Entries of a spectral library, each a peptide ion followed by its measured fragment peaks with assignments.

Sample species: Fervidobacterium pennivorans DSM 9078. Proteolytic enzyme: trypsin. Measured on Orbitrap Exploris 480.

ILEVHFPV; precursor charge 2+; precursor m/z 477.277
120.081	20	Imm-F
129.102	9	?
136.075	5	?
138.066	2	?
147.112	3	?
155.094	3	?
156.077	3	?
157.133	2	?
159.092	2	?
169.133	3	?
175.119	3	?
178.134	2	?
185.164	5	?
199.180	100	a2
201.123	4	?
209.139	3	?
213.159	3	?
215.139	52	y2
217.135	3	?
226.553	12	?
227.175	24	b2
229.118	2	?
234.144	2	?
237.134	13	?
243.134	7	?
245.128	4	?
257.139	11	?
261.123	2	?
265.129	2	?
272.172	3	?
285.134	31	?
313.127	3	?
320.168	3	?
342.201	3	int(LEV)
348.166	24	int(EVH-H2O)
356.217	6	b3
362.207	16	y3
366.177	92	int(EVH)
384.202	21	int(VHF)
394.173	3	?
412.195	5	?
418.215	2	?
451.266	11	?
458.264	2	?
467.239	6	?
479.261	29	int(LEVH)
485.250	16	?
495.234	10	?
499.266	10	y4
509.249	2	?
513.245	45	int(EVHF)
527.260	4	?
541.242	3	?
564.352	5	a5
575.338	2	?
581.313	2	?
592.348	7	b5
598.334	25	y5
608.317	2	?
626.328	42	?
709.361	3	y6-H2O
727.377	11	y6
739.418	3	b6
840.459	11	y7
P(correct): 99%

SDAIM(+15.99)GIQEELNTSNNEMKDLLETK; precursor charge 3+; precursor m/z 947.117
129.102	17	y1-H2O
147.112	11	y1
157.133	10	int(AI-CO)
180.102	9	y3-H2O++
185.128	6	int(AI)
203.066	32	b2
205.064	10	int(M(+15.99)G)
226.553	21	?
230.150	6	y2-H2O
232.118	7	?
248.160	36	y2
258.108	8	int(QE)
261.126	7	int(IM(+15.99))
274.103	100	b3
290.153	10	?
318.148	22	int(IM(+15.99)G)
341.182	11	?
359.192	30	y3-H2O
377.202	17	y3
387.194	19	?
421.138	10	?
446.205	5	int(M(+15.99)GIQ)
490.286	14	y4
527.247	5	b6-CH4SO
534.221	6	b5
557.247	5	?
591.242	10	b6
603.372	12	y5
640.321	5	?
676.331	7	a7
704.318	7	b7
718.397	14	y6
761.867	5	y13++
818.895	9	y14++
846.493	9	y7
875.436	11	y15++
926.120	5	?
931.442	6	y16-NH3++
939.956	9	y16++
977.540	9	y8
978.524	6	?
995.465	5	y17-H2O++
1004.482	15	y17++
1050.993	5	?
1051.482	9	?
1059.525	10	?
1060.000	27	y18-NH3++
1068.518	20	y18++
1069.988	6	?
1106.587	6	y9
1125.053	6	y19++
1145.052	9	y20-NH3++
1153.565	28	y20++
1195.084	11	y21-CH4SO++
1218.581	6	y21-NH3++
1220.608	8	y10
1227.079	17	y21++
1334.661	8	y11
1421.688	16	y12
1522.741	14	y13
1619.753	5	?
1636.788	14	y14
1749.882	6	y15
1750.856	6	?
P(correct): 99%